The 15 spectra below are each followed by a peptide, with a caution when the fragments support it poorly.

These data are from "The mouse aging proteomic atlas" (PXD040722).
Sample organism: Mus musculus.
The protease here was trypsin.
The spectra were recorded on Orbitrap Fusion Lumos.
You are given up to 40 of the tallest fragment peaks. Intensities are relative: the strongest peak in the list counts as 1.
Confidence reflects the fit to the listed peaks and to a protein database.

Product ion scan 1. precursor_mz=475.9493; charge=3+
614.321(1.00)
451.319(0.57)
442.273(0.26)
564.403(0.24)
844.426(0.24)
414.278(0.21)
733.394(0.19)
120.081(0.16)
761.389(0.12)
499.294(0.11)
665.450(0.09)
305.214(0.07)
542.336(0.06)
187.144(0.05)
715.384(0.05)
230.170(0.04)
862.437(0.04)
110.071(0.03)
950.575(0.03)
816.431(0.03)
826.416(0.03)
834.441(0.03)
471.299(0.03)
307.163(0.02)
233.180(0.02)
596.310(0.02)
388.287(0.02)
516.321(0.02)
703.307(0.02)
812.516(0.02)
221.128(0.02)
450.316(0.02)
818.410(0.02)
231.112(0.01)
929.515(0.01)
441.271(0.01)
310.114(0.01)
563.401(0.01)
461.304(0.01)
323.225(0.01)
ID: unknown

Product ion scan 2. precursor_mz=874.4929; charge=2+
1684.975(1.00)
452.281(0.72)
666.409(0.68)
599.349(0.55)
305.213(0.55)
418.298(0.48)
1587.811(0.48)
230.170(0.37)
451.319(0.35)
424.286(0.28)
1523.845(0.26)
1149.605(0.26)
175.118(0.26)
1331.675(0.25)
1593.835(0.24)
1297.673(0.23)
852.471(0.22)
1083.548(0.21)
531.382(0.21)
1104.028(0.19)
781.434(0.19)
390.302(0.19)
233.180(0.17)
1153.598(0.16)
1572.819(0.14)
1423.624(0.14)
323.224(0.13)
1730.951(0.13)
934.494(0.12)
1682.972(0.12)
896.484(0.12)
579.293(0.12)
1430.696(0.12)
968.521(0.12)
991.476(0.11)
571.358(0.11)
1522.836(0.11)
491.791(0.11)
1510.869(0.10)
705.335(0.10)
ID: unidentified

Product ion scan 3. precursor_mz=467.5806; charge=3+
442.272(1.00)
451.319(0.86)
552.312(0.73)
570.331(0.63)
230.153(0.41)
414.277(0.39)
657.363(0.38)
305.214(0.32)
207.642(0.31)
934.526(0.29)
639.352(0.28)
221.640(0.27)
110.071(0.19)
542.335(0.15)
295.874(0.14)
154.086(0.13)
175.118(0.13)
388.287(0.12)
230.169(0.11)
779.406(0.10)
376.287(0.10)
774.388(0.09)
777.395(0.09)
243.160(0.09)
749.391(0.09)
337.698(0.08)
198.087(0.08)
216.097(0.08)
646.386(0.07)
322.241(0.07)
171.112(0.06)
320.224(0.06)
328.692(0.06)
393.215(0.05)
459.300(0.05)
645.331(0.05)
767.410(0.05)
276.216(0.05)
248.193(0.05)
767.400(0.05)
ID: no peptide assigned

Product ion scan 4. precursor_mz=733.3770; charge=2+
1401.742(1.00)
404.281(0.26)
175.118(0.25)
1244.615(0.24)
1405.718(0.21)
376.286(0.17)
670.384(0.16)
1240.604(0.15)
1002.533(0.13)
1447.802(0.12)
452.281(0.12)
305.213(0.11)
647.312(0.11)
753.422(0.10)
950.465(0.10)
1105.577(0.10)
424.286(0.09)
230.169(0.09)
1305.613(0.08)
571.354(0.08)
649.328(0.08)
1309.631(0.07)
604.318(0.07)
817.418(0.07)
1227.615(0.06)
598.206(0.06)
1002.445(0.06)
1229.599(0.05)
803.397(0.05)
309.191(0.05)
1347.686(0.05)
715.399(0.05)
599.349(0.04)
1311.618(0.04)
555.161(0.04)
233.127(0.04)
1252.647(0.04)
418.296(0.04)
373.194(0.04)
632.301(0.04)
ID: [TMTpro]-FFAM[Oxidation]PYVDR (prob. 0.75); another sequence or form (prob. 0.25)
Fragment annotation: 175.118 is y1; 670.384 is b3; 452.281 is b1; 305.213 is intact tag; 753.422 is b4-CH4SO; 950.465 is y8-CH4SO; 424.286 is a1; 571.354 is a2; 649.328 is y5; 817.418 is b4; 803.397 is y7-CH4SO; 599.349 is b2; 632.301 is y5-NH3

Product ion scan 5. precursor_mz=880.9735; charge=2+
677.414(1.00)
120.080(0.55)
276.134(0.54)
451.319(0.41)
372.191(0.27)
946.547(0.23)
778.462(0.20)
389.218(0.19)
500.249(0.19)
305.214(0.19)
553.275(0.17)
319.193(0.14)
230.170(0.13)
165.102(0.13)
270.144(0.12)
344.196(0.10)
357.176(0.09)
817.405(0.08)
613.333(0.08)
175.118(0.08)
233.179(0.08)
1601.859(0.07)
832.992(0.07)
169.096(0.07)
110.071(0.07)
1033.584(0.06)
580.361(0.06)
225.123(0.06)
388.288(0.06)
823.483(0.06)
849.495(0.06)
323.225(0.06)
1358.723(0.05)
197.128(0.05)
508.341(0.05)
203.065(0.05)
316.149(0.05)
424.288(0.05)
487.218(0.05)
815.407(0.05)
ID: none found

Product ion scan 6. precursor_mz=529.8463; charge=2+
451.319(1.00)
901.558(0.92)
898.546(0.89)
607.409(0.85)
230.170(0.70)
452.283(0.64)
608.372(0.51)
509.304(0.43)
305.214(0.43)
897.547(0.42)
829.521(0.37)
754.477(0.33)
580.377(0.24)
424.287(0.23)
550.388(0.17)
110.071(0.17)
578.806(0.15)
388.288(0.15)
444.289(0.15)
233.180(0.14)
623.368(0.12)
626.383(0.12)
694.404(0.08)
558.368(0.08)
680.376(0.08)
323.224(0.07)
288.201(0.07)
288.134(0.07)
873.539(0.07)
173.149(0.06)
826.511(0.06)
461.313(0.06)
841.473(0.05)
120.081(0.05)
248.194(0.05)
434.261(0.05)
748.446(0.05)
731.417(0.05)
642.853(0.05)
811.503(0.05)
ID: no reliable match

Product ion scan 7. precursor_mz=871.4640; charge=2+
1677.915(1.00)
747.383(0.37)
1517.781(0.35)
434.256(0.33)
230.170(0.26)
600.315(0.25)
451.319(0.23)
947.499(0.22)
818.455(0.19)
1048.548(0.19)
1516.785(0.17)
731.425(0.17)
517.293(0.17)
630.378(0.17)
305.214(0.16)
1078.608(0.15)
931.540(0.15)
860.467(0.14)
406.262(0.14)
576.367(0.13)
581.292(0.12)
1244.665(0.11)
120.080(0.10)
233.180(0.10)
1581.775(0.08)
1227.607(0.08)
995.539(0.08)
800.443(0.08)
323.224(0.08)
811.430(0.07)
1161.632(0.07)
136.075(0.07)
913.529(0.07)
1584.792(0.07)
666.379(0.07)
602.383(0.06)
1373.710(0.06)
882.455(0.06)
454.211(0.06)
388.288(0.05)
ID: [+304.2071]-EM[+15.9949]ITSLFC[+45.9877]K[+304.2071] (prob. 0.90)
Fragment annotation: 747.383 is y3; 434.256 is b1; 600.315 is y2; 451.319 is y1; 947.499 is y5; 818.455 is b5-CH4SO; 1048.548 is y6; 731.425 is b4-CH4SO; 517.293 is b2-CH4SO; 630.378 is b3-CH4SO; 305.214 is intact tag; 1078.608 is b7-CH4SO; 931.540 is b6-CH4SO; 860.467 is y4; 406.262 is a1; 581.292 is b2; 1244.665 is y8-CH4SO; 120.080 is imm. F; 1227.607 is b8-CH4SO; 995.539 is b6; 1161.632 is y7; 666.379 is a3; 882.455 is b5

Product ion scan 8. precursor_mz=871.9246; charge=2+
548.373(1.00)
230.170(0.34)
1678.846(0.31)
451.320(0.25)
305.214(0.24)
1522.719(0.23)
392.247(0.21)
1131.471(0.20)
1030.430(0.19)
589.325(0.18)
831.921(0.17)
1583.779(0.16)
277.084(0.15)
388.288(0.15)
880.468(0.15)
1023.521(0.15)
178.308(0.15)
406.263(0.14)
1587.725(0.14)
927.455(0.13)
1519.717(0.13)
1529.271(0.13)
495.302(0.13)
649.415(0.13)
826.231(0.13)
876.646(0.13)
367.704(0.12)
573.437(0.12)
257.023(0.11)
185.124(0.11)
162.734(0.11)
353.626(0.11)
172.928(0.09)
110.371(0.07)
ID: [+304.2071]-SM[+15.9949]NYC[+45.9877]ETPK[+304.2071] (prob. 0.90)
Fragment annotation: 548.373 is y2; 451.320 is y1; 305.214 is intact tag; 392.247 is b1; 1131.471 is b7-CH4SO; 1030.430 is b6-CH4SO; 589.325 is b3-CH4SO; 927.455 is y5; 649.415 is y3

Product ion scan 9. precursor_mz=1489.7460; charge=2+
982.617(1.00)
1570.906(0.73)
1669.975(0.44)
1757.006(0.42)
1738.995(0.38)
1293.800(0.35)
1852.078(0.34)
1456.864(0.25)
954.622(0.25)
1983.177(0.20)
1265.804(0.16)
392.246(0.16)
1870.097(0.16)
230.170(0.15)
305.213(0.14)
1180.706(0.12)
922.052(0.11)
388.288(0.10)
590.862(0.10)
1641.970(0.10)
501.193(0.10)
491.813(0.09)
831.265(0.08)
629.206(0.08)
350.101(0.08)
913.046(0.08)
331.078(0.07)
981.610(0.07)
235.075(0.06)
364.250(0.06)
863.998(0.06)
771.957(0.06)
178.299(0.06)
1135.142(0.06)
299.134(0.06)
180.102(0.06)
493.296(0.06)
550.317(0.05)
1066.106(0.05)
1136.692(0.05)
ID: [+304.2071]-STGK[+304.2071]PTLYNVSLIM[+15.9949]SDTGGTC[+45.9877]Y (prob. 0.90)
Fragment annotation: 982.617 is b4; 1570.906 is b9; 1669.975 is b10; 1757.006 is b11; 1738.995 is b11-H2O; 1293.800 is b7; 1852.078 is b12-H2O; 1456.864 is b8; 954.622 is a4; 1983.177 is b13; 1265.804 is a7; 392.246 is b1; 1870.097 is b12; 305.213 is intact tag; 1180.706 is b6; 1641.970 is a10; 831.265 is y8-H2O; 629.206 is y6-H2O; 350.101 is int. M[+15.9949]SD; 331.078 is y2; 235.075 is int. M[+15.9949]S; 364.250 is a1; 493.296 is b2; 550.317 is b3

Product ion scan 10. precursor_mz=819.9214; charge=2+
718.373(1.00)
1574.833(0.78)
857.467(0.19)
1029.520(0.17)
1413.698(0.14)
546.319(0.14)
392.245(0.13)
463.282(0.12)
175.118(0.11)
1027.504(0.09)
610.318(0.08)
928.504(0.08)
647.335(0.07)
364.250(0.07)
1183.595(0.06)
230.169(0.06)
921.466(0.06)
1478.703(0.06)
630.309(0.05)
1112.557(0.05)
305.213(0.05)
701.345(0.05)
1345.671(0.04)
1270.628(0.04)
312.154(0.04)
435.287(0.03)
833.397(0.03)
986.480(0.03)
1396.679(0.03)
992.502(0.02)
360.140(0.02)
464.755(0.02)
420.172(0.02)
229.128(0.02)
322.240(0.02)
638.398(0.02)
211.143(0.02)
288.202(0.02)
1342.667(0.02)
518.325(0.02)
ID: [+304.2071]-SAM[+15.9949]PVDAPLC[+45.9877]LR (prob. 0.90)
Fragment annotation: 718.373 is y6; 857.467 is b6-CH4SO; 1029.520 is y9; 546.319 is b3-CH4SO; 392.245 is b1; 463.282 is b2; 175.118 is y1; 610.318 is b3; 928.504 is b7-CH4SO; 647.335 is y5; 364.250 is a1; 1183.595 is y11-CH4SO; 921.466 is b6; 630.309 is y5-NH3; 1112.557 is y10-CH4SO; 305.213 is intact tag; 701.345 is y6-NH3; 312.154 is int. PVD; 435.287 is a2; 833.397 is y7; 992.502 is b7; 360.140 is int. PLC[+45.9877]; 420.172 is y3-NH3; 211.143 is int. PL; 288.202 is y2

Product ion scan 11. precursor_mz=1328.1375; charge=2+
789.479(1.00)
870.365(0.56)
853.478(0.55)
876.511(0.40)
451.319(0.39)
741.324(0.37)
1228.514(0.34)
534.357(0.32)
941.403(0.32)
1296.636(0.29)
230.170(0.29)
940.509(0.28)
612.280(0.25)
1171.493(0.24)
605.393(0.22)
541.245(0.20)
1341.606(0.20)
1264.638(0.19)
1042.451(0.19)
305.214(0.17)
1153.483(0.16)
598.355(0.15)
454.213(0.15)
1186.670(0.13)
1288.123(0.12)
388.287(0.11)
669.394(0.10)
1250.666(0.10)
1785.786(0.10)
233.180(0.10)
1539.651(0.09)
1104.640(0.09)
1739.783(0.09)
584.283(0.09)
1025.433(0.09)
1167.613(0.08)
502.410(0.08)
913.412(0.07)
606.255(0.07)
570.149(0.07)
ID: [+304.2071]-C[+45.9877]SAEEATEGLM[+15.9949]NLSPSAM[+15.9949]K[+304.2071] (prob. 0.90)
Fragment annotation: 789.479 is y5-CH4SO; 870.365 is b5; 853.478 is y5; 876.511 is y6-CH4SO; 451.319 is y1; 741.324 is b4; 1228.514 is b9; 534.357 is y2-CH4SO; 941.403 is b6; 940.509 is y6; 612.280 is b3; 1171.493 is b8; 605.393 is y3-CH4SO; 541.245 is b2; 1341.606 is b10; 1042.451 is b7; 305.214 is intact tag; 1153.483 is b8-H2O; 598.355 is y2; 454.213 is b1; 669.394 is y3; 1250.666 is y9-CH4SO; 584.283 is a3; 913.412 is a6

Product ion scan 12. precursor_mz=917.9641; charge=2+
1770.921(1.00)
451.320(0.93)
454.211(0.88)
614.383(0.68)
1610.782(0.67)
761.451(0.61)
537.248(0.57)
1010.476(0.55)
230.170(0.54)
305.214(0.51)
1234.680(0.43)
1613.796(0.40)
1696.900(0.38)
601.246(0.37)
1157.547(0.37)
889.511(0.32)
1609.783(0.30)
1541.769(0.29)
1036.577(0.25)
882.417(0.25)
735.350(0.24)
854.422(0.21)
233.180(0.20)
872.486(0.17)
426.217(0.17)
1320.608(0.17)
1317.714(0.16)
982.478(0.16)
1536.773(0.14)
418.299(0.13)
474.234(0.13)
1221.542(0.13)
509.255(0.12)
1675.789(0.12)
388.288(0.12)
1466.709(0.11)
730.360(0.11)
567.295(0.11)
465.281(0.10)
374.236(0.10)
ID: [+304.2071]-C[+45.9877]M[+15.9949]PTFQFYK[+304.2071] (prob. 0.90)
Fragment annotation: 451.320 is y1; 454.211 is b1; 614.383 is y2; 761.451 is y3; 537.248 is b2-CH4SO; 1010.476 is b6-CH4SO; 305.214 is intact tag; 1234.680 is y7; 601.246 is b2; 1157.547 is b7-CH4SO; 889.511 is y4; 1036.577 is y5; 882.417 is b5-CH4SO; 735.350 is b4-CH4SO; 872.486 is y4-NH3; 426.217 is a1; 1320.608 is b8-CH4SO; 1317.714 is y8-CH4SO; 474.234 is int. PTFQ; 1221.542 is b7

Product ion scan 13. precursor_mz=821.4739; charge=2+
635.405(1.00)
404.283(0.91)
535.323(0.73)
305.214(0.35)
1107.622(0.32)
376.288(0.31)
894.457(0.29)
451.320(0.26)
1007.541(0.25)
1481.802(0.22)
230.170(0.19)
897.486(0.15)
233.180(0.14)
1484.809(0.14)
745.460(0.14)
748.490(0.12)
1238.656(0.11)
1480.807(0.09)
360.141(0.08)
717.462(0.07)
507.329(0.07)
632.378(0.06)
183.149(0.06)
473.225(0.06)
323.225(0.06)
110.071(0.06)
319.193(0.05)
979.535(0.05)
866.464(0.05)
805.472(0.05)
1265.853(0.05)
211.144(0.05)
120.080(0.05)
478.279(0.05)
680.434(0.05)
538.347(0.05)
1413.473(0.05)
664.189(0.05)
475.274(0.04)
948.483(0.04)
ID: [+304.2071]-VMPIC[+45.9877]LPSK[+304.2071] (prob. 0.90)
Fragment annotation: 635.405 is y3; 404.283 is b1; 535.323 is b2; 305.214 is intact tag; 1107.622 is y7; 376.288 is a1; 894.457 is b5; 451.320 is y1; 1007.541 is b6; 897.486 is y5; 745.460 is b4; 748.490 is y4; 1238.656 is y8; 360.141 is int. PIC[+45.9877]; 717.462 is a4; 507.329 is a2; 632.378 is b3; 183.149 is int. PI-CO; 473.225 is int. PIC[+45.9877]L; 866.464 is a5; 211.144 is int. PI; 538.347 is y2

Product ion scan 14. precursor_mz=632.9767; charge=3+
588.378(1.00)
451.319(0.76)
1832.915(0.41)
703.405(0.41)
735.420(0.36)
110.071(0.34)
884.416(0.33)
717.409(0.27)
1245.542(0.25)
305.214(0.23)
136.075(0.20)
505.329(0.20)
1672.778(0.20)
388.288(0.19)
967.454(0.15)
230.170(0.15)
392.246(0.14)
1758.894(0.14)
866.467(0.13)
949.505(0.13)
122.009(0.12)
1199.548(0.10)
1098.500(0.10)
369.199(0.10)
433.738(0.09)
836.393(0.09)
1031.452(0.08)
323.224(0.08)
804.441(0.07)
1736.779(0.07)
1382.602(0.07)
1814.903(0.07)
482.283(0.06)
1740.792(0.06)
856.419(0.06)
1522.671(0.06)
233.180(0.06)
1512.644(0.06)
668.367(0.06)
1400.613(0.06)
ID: [+304.2071]-SLETC[+45.9877]M[+15.9949]YDHK[+304.2071] (prob. 0.90)
Fragment annotation: 588.378 is y2; 451.319 is y1; 703.405 is y3; 735.420 is b4; 110.071 is imm. H; 884.416 is b5; 717.409 is b4-H2O; 1245.542 is y7-H2O; 305.214 is intact tag; 136.075 is imm. Y; 505.329 is b2; 967.454 is b6-CH4SO; 392.246 is b1; 866.467 is y4; 949.505 is y5-CH4SO; 1199.548 is y7-CH4SO; 1098.500 is y6-CH4SO; 433.738 is y4++; 1031.452 is b6; 1382.602 is b9-CH4SO; 856.419 is a5

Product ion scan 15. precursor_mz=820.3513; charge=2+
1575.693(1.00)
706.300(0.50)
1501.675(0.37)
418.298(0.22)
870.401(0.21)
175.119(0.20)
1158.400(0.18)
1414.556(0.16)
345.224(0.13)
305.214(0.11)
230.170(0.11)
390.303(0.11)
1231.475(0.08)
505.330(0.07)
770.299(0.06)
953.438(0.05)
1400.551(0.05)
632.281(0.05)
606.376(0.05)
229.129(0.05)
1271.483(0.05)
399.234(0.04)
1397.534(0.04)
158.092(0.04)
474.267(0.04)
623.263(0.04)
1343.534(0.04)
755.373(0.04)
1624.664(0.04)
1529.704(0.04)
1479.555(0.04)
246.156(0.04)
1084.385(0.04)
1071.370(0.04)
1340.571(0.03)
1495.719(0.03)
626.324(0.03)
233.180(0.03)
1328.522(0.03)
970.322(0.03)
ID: [+304.2071]-LSTC[+45.9877]DM[+15.9949]C[+45.9877]EVAR (prob. 0.90)
Fragment annotation: 706.300 is y6-CH4SO; 418.298 is b1; 870.401 is b5; 175.119 is y1; 1158.400 is y10-CH4SO; 345.224 is y3; 305.214 is intact tag; 390.303 is a1; 1231.475 is b8-CH4SO; 505.330 is b2; 770.299 is y6; 953.438 is b6-CH4SO; 606.376 is b3; 229.129 is y2-NH3; 158.092 is y1-NH3; 474.267 is y4; 623.263 is y5; 755.373 is b4; 246.156 is y2; 1071.370 is y9-CH4SO; 970.322 is y8-CH4SO